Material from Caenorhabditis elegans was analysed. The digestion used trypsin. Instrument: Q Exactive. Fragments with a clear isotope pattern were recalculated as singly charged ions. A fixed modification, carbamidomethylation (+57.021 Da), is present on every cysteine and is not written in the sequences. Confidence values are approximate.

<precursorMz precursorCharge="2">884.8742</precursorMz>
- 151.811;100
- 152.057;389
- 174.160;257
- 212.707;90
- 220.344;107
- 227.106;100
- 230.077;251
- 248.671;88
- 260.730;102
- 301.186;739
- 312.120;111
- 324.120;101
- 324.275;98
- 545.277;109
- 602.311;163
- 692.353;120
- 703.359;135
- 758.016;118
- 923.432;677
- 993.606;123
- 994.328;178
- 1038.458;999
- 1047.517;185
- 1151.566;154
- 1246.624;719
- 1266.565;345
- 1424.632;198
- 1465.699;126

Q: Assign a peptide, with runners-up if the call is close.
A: NDDSADIDGYTGPWSR
Confidence: 0.99

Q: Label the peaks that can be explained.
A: y4 545.277, y5 602.311, y6 703.359, y8 923.432, y9 1038.458, y10 1151.566, y11 1266.565, y13 1424.632, b2 230.077

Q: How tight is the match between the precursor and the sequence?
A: Theoretical m/z = 884.8741, thus error = +0.1 ppm.

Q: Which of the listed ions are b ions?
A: b2.